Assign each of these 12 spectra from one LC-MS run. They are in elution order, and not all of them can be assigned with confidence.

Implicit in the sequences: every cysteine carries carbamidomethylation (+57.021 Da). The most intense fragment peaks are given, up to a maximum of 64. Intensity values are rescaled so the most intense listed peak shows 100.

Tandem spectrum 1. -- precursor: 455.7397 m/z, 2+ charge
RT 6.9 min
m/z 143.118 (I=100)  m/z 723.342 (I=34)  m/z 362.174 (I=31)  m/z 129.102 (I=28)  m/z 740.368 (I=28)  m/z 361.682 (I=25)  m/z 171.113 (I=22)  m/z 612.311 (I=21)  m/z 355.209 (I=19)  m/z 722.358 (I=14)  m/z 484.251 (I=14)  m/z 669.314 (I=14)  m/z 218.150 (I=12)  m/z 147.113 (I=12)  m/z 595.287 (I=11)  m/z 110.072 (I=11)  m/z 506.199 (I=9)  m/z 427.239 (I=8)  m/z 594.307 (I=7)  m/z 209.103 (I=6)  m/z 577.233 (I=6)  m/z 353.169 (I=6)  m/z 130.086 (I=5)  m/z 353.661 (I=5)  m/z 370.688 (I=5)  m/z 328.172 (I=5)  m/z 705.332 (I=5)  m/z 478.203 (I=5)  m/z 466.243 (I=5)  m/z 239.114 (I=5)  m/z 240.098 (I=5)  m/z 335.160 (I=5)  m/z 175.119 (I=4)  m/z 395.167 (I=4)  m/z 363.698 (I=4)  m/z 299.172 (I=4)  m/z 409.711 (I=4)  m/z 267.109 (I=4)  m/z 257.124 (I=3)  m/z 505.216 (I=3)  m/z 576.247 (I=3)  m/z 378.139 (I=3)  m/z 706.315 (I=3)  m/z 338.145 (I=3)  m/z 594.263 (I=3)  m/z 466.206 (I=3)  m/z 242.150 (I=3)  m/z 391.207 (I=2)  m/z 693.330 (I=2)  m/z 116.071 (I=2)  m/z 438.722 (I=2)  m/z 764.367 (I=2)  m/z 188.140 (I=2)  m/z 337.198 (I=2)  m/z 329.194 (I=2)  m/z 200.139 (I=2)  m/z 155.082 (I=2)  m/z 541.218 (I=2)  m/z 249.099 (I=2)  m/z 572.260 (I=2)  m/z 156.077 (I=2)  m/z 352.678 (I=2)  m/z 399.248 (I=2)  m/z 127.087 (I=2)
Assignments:
143.12 → a2
723.34 → y6-NH3
362.17 → y6-NH3^2
129.10 → y1-H2O
740.37 → y6
361.68 → y6-H2O^2
171.11 → b2
612.31 → y5
355.21 → y3
722.36 → y6-H2O
484.25 → y4
218.15 → y2
147.11 → y1
595.29 → y5-NH3
110.07 → imm. H
209.10 → HA internal
130.09 → y1-NH3
370.69 → y6^2
466.24 → y4-H2O
239.11 → EH-CO internal
395.17 → QEH internal
299.17 → b3
267.11 → EH internal
257.12 → QQ internal
338.15 → EHA internal
466.21 → QEHA internal
242.15 → LQ internal
693.33 → b6
764.37 → b7
337.20 → y3-H2O
200.14 → y2-H2O
249.10 → EH-H2O internal
Interpretation: GLQQEHAK (99%)
Modified residues: none; Molecular formula: C38H63N13O13; Cleavages seen: 6 of 7; Protein's organism: Phaffia rhodozyma; Neutral mass: 909.465 Da

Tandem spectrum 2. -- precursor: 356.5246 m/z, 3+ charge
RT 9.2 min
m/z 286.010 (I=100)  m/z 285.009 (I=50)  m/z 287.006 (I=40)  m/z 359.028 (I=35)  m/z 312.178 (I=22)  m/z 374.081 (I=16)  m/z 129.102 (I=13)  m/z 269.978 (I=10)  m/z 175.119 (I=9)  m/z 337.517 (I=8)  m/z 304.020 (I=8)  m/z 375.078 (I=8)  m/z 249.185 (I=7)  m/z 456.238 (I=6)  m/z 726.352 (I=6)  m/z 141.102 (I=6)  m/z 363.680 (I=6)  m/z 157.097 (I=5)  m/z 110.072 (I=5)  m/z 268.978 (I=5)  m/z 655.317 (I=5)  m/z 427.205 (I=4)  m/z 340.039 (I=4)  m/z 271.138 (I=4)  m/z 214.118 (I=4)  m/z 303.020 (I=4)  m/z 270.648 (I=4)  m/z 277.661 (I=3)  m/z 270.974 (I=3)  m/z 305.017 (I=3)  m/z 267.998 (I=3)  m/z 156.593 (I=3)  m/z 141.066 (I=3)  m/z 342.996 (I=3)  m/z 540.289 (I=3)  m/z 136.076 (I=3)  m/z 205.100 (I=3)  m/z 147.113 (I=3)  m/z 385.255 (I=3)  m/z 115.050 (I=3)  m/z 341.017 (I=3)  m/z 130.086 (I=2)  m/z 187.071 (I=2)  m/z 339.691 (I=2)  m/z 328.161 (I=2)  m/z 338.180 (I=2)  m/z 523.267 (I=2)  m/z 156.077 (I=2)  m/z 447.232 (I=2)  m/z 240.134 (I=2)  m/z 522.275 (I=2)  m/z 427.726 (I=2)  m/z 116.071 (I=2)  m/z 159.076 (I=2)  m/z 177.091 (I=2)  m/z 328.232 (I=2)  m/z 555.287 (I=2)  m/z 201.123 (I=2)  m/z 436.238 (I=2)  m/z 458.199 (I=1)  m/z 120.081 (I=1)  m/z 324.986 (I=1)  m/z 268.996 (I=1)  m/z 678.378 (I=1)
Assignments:
312.18 → y2
175.12 → y1
726.35 → y6
363.68 → y6^2
110.07 → imm. H
655.32 → y5
427.21 → y3
270.65 → y4^2
156.59 → y2^2
540.29 → y4
205.10 → y3-H2O^2
385.26 → a3
328.16 → y5^2
523.27 → y4-NH3
447.23 → b7^2
522.28 → y4-H2O
Interpretation: VK[+114.0429]ADLDHR (99%)
Modified residues: a diglycine remnant of ubiquitin on K2; Molecular formula: C44H74N16O15; Cleavages seen: 6 of 7; Protein's organism: Phaffia rhodozyma; Neutral mass: 1066.552 Da

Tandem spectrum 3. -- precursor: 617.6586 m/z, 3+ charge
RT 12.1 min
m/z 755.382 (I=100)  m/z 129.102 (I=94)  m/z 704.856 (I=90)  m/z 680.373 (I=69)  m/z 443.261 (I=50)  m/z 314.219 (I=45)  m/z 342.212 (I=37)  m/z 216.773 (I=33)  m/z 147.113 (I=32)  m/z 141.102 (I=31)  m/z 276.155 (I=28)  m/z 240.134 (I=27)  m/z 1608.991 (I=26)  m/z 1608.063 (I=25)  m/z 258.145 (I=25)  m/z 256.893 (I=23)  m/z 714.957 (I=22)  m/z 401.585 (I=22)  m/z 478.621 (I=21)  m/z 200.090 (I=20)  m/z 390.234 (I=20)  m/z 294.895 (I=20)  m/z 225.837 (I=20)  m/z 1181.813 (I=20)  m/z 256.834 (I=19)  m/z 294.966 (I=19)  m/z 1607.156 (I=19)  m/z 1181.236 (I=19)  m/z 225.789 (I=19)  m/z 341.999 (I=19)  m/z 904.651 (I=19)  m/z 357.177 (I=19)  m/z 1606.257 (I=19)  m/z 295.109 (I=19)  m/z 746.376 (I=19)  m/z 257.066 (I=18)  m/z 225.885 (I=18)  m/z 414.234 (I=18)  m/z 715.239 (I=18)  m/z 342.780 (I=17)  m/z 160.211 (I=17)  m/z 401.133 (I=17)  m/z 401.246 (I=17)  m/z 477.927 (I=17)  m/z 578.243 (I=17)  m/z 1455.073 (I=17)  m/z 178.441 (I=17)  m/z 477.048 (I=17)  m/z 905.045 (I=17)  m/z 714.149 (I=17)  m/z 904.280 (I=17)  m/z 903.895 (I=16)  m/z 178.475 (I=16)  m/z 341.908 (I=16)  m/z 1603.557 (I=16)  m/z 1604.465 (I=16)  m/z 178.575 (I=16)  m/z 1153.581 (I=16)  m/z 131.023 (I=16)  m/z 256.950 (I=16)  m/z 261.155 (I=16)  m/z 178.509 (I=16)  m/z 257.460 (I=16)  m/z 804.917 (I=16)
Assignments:
755.38 → y14^2
129.10 → y1-H2O
704.86 → y13^2
680.37 → y6
443.26 → b3
314.22 → a2
342.21 → b2
147.11 → y1
276.16 → y2
258.15 → y2-H2O
357.18 → TPSA internal
746.38 → y14-H2O^2
1153.58 → y10
804.92 → y15^2
Interpretation: K[+114.0429]VTPSASEEKPAHVEK (90%)
Modified residues: a diglycine remnant of ubiquitin on K1; Molecular formula: C79H131N23O28; Cleavages seen: 7 of 15; Protein's organism: Phaffia rhodozyma; Neutral mass: 1849.954 Da

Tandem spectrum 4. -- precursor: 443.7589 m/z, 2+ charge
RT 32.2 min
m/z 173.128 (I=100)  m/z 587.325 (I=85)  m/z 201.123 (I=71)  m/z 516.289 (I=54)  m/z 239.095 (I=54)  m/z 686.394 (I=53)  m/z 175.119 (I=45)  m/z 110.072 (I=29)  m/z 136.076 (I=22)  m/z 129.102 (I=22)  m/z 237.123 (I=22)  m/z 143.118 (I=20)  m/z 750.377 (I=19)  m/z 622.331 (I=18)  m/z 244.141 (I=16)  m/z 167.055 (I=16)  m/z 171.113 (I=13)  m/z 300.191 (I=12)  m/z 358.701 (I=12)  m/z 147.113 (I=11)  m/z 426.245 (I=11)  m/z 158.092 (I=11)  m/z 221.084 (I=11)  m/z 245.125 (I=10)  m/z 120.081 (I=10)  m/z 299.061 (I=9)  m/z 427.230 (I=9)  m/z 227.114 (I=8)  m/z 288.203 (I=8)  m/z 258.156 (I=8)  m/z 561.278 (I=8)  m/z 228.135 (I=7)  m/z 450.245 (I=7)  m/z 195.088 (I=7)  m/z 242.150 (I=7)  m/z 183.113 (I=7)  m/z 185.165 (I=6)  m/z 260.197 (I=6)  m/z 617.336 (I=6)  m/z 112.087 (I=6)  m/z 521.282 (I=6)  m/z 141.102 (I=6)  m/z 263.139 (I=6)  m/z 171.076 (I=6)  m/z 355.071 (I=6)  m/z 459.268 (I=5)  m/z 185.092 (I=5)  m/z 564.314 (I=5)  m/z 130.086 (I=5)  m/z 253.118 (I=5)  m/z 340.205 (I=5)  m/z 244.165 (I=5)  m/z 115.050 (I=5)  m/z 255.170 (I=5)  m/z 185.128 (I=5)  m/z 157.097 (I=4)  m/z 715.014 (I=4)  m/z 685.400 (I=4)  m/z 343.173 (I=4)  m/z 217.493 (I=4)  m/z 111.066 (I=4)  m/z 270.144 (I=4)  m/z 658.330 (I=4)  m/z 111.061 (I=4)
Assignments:
173.13 → a2
587.33 → y6
201.12 → b2
516.29 → y5
686.39 → y7
175.12 → y1
129.10 → GV-CO internal
143.12 → VA-CO internal
171.11 → VA internal
300.19 → b3
158.09 → y1-NH3
228.14 → VAG internal
183.11 → b2-H2O
112.09 → imm. R-NH3
459.27 → y4
157.10 → GV internal
343.17 → y3-NH3
Interpretation: SLVAGVNAR (99%)
Modified residues: none; Molecular formula: C37H67N13O12; Cleavages seen: 5 of 8; Neutral mass: 885.503 Da

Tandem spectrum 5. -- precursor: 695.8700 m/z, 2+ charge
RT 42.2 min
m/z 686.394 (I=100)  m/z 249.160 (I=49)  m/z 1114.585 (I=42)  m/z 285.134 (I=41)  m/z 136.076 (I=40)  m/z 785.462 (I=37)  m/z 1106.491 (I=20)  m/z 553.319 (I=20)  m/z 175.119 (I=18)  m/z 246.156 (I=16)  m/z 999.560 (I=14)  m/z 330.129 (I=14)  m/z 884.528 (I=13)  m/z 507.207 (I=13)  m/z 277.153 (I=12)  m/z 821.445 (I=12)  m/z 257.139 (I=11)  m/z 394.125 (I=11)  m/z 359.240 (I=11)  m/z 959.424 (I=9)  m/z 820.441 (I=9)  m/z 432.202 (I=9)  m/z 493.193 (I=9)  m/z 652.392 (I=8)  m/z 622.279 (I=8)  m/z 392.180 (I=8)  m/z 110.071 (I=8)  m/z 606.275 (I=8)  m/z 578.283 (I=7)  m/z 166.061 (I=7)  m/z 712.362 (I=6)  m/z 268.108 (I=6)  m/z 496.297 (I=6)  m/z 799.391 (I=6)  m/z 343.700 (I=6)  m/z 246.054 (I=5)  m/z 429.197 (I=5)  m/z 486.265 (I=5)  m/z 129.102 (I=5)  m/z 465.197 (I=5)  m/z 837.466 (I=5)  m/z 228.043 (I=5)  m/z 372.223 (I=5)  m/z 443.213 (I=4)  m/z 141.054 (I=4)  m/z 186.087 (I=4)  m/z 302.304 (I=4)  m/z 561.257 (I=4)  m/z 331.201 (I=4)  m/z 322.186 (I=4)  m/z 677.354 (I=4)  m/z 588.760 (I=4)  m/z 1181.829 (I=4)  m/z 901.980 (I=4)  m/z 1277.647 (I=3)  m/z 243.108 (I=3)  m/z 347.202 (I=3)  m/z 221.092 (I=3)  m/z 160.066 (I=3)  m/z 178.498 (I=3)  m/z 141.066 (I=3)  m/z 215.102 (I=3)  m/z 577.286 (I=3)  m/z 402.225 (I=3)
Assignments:
686.39 → y5
249.16 → a2
1114.59 → y9
136.08 → imm. Y
785.46 → y6
175.12 → y1
246.16 → y2
999.56 → y8
330.13 → DDV internal
884.53 → y7
507.21 → b4
277.15 → b2
394.13 → YDD internal
493.19 → YDDV internal
392.18 → b3
606.28 → b5
578.28 → a5
343.70 → y5^2
429.20 → DDVV internal
1277.65 → y10
347.20 → y3
215.10 → DV internal
Interpretation: LYDDVVPK[+114.0429]TAR (99%)
Modified residues: a diglycine remnant of ubiquitin on K8; Molecular formula: C61H99N17O20; Cleavages seen: 9 of 10; Neutral mass: 1389.725 Da

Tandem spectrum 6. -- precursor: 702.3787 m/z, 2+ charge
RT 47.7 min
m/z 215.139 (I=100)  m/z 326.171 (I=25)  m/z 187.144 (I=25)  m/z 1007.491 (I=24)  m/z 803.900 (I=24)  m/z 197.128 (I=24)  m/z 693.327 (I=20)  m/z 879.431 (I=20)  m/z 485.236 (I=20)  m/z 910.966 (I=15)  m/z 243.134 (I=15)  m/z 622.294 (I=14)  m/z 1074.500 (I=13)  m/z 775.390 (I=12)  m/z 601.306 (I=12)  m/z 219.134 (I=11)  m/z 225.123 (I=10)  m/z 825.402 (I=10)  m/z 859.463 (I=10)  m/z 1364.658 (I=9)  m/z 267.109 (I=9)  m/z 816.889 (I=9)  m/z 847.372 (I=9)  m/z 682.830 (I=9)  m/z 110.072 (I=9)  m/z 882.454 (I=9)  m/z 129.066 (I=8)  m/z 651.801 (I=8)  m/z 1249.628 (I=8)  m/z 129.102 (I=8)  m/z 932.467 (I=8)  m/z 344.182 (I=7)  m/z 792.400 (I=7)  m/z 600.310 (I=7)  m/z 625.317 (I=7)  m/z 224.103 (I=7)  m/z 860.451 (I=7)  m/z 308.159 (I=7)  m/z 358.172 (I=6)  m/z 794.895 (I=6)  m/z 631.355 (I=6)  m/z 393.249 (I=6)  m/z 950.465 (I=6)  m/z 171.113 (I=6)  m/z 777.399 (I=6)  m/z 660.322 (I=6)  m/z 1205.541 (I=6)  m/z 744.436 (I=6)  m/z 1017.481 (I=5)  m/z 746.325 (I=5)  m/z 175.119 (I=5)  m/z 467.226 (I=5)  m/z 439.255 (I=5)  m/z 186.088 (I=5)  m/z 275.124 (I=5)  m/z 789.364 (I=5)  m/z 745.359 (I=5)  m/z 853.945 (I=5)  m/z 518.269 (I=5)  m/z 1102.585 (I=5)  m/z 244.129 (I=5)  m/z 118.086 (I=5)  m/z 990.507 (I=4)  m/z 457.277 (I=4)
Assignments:
859.46 → y7
631.36 → y5
660.32 → b6
744.44 → y6
175.12 → y1
518.27 → y4
1102.59 → y9
Interpretation: TSLDKDILSQQR (90%)
Modified residues: none; Molecular formula: C58H102N18O22; Cleavages seen: 6 of 11; Protein's organism: Phaffia rhodozyma; Neutral mass: 1402.743 Da
Probable second peptide in the scan: TPMGGLTSSMEHR (2+), giving b8 745.36, y6 746.33, y7 847.37, y9 1017.48, y10 1074.50, y11 1205.54

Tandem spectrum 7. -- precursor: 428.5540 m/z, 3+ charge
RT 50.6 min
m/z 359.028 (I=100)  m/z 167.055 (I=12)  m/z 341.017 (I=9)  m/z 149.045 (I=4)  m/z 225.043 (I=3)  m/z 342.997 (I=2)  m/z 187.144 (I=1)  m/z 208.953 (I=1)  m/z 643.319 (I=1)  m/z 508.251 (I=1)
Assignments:
508.25 → y4
Interpretation: NVGHAPSLGEFR (60%)
Neutral mass: 1282.640 Da

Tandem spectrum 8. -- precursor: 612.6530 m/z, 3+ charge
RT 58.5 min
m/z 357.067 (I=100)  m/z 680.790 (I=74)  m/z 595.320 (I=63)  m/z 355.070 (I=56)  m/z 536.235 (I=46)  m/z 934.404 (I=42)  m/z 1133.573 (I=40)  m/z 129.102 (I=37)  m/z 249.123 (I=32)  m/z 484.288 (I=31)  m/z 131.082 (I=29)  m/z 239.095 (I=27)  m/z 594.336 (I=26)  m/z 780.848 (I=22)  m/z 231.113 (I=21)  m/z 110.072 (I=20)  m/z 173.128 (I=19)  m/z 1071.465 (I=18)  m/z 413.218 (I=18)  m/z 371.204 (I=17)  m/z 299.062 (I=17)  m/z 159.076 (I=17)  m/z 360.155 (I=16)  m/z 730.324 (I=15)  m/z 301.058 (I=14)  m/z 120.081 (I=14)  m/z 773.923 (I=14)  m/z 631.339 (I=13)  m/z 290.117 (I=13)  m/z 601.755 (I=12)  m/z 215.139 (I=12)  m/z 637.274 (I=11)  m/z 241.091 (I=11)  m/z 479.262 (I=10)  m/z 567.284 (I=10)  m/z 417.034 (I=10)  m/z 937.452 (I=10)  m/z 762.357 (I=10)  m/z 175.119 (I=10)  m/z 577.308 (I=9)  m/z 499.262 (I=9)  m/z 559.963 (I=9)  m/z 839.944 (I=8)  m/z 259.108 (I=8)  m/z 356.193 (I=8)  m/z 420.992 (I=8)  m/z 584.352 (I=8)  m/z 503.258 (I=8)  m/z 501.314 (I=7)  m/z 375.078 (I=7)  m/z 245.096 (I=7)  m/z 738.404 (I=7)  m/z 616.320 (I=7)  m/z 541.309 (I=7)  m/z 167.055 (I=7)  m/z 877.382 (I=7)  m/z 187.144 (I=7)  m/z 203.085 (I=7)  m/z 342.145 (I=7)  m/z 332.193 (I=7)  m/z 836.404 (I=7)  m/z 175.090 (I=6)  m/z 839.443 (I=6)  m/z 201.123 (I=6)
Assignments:
1133.57 → y11
129.10 → y1-H2O
131.08 → y3^2
110.07 → imm. H
159.08 → b2
120.08 → imm. F
773.92 → y15^2
631.34 → y12^2
290.12 → b3
479.26 → y5
937.45 → y9
762.36 → y7-NH3
559.96 → y16^3
839.94 → y16^2 M+1
738.40 → y14^2
616.32 → y6
332.19 → y4
836.40 → y8
839.44 → y16^2
Interpretation: SAMATIKPVTGYHFAGGK (99%)
Modified residues: none; Molecular formula: C83H130N22O23S; Cleavages seen: 11 of 17; Protein's organism: Phaffia rhodozyma; Neutral mass: 1834.937 Da

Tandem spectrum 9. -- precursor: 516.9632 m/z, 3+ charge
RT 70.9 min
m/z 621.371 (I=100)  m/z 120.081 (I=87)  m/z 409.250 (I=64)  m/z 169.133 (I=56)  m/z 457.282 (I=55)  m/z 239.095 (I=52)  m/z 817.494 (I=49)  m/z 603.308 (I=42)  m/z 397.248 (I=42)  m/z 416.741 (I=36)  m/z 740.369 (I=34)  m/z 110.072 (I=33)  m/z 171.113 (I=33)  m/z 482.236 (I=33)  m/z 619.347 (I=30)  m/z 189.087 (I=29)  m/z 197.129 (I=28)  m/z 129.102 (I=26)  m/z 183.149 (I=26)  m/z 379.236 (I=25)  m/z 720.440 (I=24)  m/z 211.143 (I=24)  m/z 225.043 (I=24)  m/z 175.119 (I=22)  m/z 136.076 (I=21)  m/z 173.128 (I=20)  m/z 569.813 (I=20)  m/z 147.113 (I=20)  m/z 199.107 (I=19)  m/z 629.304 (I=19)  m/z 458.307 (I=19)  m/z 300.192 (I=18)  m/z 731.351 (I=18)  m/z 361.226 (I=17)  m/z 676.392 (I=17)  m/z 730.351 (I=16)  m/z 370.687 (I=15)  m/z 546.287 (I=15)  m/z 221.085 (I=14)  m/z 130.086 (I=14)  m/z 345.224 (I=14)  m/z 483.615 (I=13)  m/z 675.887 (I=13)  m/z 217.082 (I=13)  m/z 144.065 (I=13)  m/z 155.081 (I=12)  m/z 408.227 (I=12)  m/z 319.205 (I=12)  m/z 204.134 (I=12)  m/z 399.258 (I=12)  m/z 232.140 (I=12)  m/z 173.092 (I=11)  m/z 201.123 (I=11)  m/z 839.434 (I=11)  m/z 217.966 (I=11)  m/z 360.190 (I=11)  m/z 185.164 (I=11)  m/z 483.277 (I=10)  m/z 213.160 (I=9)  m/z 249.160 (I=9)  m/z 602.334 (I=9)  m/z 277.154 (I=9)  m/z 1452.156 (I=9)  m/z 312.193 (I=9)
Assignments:
603.31 → y7
740.37 → y8
110.07 → imm. H
171.11 → a2
619.35 → y13^2
129.10 → y1-H2O
569.81 → y12^2
147.11 → y1
199.11 → b2
300.19 → LVS internal
676.39 → y14^2 M+1
370.69 → y8^2
546.29 → y6
130.09 → y1-NH3
483.62 → y15^3 M+1
675.89 → y14^2
204.13 → y2
399.26 → LVSV internal
839.43 → y9
360.19 → y4-H2O
483.28 → y15^3
312.19 → b3
Interpretation: TPLVSVLVHGPASSGK (99%)
Modified residues: none; Molecular formula: C69H117N19O21; Cleavages seen: 10 of 15; Protein's organism: Phaffia rhodozyma; Neutral mass: 1547.868 Da
Probable second peptide in the scan: DTPVYLLGR (2+), giving y1 175.12, b2 217.08, y2 232.14, y3 345.22, y4 458.31, y5 621.37, y6 720.44, y7 817.49

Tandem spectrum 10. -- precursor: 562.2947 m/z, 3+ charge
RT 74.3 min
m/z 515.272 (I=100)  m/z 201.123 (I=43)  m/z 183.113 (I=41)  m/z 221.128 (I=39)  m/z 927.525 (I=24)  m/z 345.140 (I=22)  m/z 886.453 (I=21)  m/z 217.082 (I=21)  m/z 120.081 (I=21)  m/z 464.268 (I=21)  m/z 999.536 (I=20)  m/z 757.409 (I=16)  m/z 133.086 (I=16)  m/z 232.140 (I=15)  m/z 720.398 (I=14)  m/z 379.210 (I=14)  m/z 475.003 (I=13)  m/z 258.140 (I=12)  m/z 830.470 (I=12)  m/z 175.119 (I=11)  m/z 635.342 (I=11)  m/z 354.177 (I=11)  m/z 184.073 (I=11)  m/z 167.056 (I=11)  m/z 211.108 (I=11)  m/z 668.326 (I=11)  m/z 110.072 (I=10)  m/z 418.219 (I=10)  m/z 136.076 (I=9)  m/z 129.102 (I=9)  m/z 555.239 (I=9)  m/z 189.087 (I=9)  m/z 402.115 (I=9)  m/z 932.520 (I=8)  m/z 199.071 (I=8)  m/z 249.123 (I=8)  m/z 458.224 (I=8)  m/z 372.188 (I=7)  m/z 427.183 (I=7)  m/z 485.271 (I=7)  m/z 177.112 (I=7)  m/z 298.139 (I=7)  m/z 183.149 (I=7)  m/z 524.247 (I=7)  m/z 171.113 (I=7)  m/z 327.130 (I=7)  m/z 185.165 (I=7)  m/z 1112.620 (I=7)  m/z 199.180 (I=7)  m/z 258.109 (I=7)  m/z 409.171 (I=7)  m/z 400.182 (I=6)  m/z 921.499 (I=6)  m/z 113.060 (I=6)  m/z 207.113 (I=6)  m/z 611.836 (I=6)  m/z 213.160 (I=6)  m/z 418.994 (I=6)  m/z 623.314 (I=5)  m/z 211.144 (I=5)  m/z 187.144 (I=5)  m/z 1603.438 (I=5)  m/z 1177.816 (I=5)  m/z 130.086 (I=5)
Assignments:
515.27 → y4
201.12 → a2
345.14 → SEQ internal
886.45 → y6
999.54 → y7
757.41 → y5
232.14 → y2
379.21 → y5^2
258.14 → y4^2
175.12 → y1
211.11 → b2-H2O
668.33 → b6-H2O
418.22 → y3
555.24 → b5-H2O
458.22 → SEQL internal
427.18 → b4-H2O
485.27 → LEK[+114.0429] internal
298.14 → b3-H2O
327.13 → SEQ-H2O internal
1112.62 → y8
611.84 → y9-H2O^2
Interpretation: EVSEQLLEK[+114.0429]PWGR (99%)
Modified residues: a diglycine remnant of ubiquitin on K9; Molecular formula: C74H117N21O24; Cleavages seen: 8 of 12; Protein's organism: Phaffia rhodozyma; Neutral mass: 1683.862 Da

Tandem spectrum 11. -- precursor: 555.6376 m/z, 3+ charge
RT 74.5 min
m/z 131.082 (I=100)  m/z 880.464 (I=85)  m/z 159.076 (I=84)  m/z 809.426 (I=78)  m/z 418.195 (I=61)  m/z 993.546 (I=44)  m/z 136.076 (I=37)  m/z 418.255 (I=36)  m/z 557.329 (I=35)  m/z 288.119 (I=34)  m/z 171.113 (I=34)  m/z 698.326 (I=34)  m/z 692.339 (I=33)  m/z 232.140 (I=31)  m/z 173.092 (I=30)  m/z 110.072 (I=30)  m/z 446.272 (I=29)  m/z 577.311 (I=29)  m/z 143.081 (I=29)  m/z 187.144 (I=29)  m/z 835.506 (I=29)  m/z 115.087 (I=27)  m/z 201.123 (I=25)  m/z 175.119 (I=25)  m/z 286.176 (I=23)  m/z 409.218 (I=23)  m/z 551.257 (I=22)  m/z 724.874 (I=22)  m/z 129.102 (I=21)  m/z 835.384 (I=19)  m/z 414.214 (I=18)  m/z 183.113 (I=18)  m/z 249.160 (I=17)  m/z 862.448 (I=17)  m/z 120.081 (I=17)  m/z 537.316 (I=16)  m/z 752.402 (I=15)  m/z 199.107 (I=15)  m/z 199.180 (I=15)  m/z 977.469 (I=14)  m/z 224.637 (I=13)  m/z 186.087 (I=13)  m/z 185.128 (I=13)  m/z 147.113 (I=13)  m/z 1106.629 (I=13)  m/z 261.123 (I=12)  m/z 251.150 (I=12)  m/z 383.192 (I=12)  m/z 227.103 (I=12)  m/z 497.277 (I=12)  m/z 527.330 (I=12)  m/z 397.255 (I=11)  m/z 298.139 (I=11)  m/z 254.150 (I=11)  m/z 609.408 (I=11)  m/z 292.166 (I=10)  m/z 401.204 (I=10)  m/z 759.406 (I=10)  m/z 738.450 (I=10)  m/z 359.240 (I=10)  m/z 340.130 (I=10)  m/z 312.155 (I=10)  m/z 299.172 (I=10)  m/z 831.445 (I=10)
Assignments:
131.08 → a2
880.46 → y7
159.08 → b2
809.43 → y6
993.55 → y8
136.08 → imm. Y
288.12 → b3
175.12 → y1
286.18 → TAL internal
409.22 → y3
862.45 → y7-H2O
752.40 → y5
1106.63 → y9
497.28 → y8^2
401.20 → AEVT internal
Interpretation: SAEVTALLAGTK[+114.0429]YAR (99%)
Modified residues: a diglycine remnant of ubiquitin on K12; Molecular formula: C72H121N21O24; Cleavages seen: 9 of 14; Protein's organism: Phaffia rhodozyma; Neutral mass: 1663.891 Da

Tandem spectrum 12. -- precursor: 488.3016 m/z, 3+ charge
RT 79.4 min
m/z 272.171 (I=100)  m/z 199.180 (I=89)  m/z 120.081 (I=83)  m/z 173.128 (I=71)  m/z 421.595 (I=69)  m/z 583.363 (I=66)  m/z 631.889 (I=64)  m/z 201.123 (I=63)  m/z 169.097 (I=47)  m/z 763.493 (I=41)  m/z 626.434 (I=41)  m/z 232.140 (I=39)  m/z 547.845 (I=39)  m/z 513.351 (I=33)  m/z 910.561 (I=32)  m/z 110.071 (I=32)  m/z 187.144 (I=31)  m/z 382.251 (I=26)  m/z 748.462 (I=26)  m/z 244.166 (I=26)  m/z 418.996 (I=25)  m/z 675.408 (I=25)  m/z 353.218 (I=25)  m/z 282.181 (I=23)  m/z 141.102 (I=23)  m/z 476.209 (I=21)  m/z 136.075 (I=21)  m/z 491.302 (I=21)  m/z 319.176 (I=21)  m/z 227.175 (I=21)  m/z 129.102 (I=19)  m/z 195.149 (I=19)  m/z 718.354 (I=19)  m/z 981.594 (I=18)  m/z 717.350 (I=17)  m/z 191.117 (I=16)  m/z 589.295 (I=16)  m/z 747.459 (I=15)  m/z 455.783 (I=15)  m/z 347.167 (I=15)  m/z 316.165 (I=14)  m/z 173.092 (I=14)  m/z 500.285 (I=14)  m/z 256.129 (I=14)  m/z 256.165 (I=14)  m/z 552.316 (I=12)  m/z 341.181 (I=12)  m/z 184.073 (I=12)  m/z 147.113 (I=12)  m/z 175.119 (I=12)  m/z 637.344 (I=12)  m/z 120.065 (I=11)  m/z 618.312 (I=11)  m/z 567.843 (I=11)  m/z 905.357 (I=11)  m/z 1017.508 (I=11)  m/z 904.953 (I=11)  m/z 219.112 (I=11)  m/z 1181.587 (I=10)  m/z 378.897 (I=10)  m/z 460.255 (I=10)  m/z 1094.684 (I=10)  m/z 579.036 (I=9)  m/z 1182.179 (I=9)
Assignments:
199.18 → IL-CO internal
120.08 → imm. F
173.13 → a2
421.60 → y11^3
583.36 → y10^2
631.89 → y11^2
201.12 → b2
169.10 → PA internal
763.49 → y6
626.43 → y5
547.85 → y9^2
513.35 → y4
910.56 → y7
110.07 → imm. H
382.25 → y6^2
244.17 → y2
675.41 → y12^2
353.22 → PALA internal
282.18 → PAL internal
141.10 → PA-CO internal
491.30 → y8^2
227.18 → IL internal
129.10 → y1-H2O
981.59 → y8
191.12 → AF-CO internal
455.78 → y7^2
500.29 → PALAF internal
256.13 → SPA internal
256.17 → ALA internal
147.11 → y1
637.34 → PALAFH internal
219.11 → AF internal
1094.68 → y9
Interpretation: ISPALAFHILRPK (99%)
Modified residues: none; Molecular formula: C70H115N19O15; Cleavages seen: 11 of 12; Protein's organism: Phaffia rhodozyma; Neutral mass: 1461.883 Da

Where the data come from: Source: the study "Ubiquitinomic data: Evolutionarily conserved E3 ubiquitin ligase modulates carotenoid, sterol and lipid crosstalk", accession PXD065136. Sampled organism(s): Phaffia rhodozyma. The enzyme used for digestion was trypsin. The peptide ions were fragmented by HCD; the mass spectrometer was Q Exactive HF-X.